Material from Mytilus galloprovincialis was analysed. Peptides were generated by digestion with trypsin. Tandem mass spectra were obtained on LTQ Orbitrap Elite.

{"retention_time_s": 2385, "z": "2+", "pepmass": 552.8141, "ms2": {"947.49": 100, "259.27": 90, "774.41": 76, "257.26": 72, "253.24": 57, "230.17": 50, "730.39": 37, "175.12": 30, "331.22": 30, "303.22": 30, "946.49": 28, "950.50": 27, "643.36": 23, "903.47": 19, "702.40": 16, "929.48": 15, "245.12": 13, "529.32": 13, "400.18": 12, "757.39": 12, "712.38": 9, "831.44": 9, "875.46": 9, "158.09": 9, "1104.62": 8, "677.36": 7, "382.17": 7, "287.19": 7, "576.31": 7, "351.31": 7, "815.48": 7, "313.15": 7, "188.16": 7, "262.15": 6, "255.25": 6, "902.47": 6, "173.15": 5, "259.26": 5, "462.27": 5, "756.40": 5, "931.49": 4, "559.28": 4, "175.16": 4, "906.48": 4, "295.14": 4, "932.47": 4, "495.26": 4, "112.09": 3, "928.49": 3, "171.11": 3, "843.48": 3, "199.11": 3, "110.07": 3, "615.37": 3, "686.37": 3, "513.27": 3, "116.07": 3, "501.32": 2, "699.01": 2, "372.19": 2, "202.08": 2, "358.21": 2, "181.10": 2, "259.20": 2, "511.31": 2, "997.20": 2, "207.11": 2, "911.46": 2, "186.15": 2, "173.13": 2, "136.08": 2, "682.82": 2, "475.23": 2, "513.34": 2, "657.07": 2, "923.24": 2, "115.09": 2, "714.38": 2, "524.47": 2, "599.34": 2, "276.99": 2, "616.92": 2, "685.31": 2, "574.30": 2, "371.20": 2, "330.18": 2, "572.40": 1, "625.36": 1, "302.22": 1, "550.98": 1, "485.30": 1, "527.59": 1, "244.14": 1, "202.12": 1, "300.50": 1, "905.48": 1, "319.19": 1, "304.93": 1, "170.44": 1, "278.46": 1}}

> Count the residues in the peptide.
8 residues.

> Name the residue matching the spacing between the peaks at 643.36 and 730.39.
The difference is 87.03, which corresponds to serine (S), residue mass 87.03.

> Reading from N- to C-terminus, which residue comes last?
It is arginine (R).

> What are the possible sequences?
(tmt)-TPTNSISR
How sure: confident, 99%

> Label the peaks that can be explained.
112.09 (R-17 immonium), 158.09 (y(1)-17), 175.12 (y(1)), 230.17 (intact tag), 244.14 (y(2)-18), 245.12 (y(2)-17), 262.15 (y(2)), 295.14 (int(PTN-18)), 303.22 (a(1)), 313.15 (int(PTN)), 330.18 (y(6)-18^2), 331.22 (b(1)), 358.21 (y(3)-17), 400.18 (int(PTNS)), 462.27 (y(4)), 501.32 (a(3)), 511.31 (b(3)-18), 513.27 (int(PTNSI)), 529.32 (b(3)), 559.28 (y(5)-17), 576.31 (y(5)), 615.37 (a(4)), 625.36 (b(4)-18), 643.36 (b(4)), 677.36 (y(6)), 702.40 (a(5)), 712.38 (b(5)-18), 730.39 (b(5)), 756.40 (y(7)-18), 757.39 (y(7)-17), 774.41 (y(7)), 815.48 (a(6)), 843.48 (b(6)), 1104.62 (p)